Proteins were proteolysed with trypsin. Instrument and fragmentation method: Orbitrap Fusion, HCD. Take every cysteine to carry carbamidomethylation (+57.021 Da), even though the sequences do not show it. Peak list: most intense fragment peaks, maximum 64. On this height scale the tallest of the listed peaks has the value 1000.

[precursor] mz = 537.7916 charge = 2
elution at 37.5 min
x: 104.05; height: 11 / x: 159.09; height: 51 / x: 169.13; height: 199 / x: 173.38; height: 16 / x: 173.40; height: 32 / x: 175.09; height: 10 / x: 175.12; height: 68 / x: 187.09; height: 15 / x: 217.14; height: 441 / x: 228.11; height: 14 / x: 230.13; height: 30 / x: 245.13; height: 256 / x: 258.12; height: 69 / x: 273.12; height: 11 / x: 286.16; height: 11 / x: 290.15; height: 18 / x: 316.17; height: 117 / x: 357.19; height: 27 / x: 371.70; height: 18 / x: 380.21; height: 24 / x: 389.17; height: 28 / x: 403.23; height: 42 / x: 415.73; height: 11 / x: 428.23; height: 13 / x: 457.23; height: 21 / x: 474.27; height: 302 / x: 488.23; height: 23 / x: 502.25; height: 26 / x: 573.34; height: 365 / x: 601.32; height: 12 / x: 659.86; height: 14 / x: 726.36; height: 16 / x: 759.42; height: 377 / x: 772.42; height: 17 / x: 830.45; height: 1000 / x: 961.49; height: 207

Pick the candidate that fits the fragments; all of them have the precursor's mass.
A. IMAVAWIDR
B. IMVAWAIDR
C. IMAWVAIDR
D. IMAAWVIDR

C, sequence IMAWVAIDR. b and y ions with a match: 10 for A, 9 for B, 14 for C and 10 for D.

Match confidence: 99%
Interpreted peaks:
m/z 104.05: imm. M
m/z 159.09: imm. W
m/z 175.12: y1
m/z 217.14: a2
m/z 230.13: internal AW-CO
m/z 245.13: b2
m/z 258.12: internal AW
m/z 273.12: y2-NH3
m/z 286.16: internal WV
m/z 290.15: y2
m/z 316.17: b3
m/z 357.19: internal AWV
m/z 371.70: y6-NH3++
m/z 380.21: y6++
m/z 389.17: internal MAW
m/z 403.23: y3
m/z 415.73: y7++
m/z 428.23: internal AWVA
m/z 474.27: y4
m/z 488.23: internal MAWV
m/z 502.25: b4
m/z 573.34: y5
m/z 601.32: b5
m/z 759.42: y6
m/z 830.45: y7
m/z 961.49: y8